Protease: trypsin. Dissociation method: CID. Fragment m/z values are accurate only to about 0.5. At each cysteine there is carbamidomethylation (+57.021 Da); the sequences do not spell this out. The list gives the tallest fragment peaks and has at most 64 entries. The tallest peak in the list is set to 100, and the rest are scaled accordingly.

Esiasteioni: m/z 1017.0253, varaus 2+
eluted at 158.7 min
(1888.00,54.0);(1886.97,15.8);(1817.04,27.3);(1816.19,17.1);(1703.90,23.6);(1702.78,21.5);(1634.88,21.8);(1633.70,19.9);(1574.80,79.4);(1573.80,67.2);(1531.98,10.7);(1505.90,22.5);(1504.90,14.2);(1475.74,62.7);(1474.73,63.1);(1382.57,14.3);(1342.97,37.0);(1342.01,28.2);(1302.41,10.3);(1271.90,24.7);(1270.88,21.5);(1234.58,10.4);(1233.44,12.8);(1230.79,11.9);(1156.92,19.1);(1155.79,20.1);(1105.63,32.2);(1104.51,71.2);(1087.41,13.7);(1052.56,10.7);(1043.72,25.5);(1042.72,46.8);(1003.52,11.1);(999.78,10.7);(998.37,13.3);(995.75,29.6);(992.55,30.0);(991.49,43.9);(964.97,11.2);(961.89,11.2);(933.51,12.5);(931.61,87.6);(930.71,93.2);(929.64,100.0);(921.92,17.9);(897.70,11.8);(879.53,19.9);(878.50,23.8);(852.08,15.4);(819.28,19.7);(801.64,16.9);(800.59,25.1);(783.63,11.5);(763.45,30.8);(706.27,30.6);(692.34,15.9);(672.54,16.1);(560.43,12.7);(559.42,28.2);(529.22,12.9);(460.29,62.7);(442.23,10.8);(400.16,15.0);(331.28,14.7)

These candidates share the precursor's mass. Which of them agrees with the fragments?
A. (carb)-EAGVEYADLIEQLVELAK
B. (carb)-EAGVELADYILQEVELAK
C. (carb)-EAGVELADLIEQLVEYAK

Answer: A ((carb)-EAGVEYADLIEQLVELAK). Totals of matched b and y ions: 26 for A, 17 for B and 7 for C.

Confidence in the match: 0.90
Fragment ions:
* 331.28 = y3
* 400.16 = b4
* 460.29 = y4
* 529.22 = b5
* 559.42 = y5
* 560.43 = y5 13C
* 672.54 = y6
* 692.34 = b6
* 763.45 = b7
* 783.63 = y7-NH3
* 800.59 = y7
* 878.50 = b8
* 929.64 = y8
* 991.49 = b9
* 992.55 = b9 13C
* 1042.72 = y9
* 1043.72 = y9 13C
* 1104.51 = b10
* 1105.63 = b10 13C
* 1155.79 = y10
* 1270.88 = y11
* 1474.73 = b13
* 1475.74 = b13 13C
* 1504.90 = y13
* 1573.80 = b14
* 1574.80 = b14 13C
* 1702.78 = b15
* 1703.90 = b15 13C
* 1886.97 = b17